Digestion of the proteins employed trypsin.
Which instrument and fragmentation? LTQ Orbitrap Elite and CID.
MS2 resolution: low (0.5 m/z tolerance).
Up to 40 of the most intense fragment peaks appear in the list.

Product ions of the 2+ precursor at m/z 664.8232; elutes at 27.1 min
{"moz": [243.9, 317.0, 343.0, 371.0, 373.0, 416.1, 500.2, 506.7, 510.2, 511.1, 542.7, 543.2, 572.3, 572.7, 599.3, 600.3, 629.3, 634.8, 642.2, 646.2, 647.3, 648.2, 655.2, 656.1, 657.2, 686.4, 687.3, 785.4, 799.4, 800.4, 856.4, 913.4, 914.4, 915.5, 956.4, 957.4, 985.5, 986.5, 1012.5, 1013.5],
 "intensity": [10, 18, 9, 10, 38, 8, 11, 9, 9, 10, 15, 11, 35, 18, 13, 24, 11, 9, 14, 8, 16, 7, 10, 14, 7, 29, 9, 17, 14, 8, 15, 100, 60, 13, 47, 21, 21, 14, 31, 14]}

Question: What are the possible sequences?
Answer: ANMVGAQFHPEK (0.99)

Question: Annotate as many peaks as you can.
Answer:
y(8) 913.4
y(8) isotope 914.4
b(9) 956.4
y(3) 373.0
y(10) 2+ 572.3
y(9) 1012.5
b(9) isotope 957.4
b(3) 317.0
y(6) 785.4
y(7) 856.4
y(9) isotope 1013.5
precursor-H2O 2+ 656.1
y(11) 2+ 629.3
b(7)-NH3 655.2
y(4) 510.2
y(9) 2+ 506.7
b(4) 416.1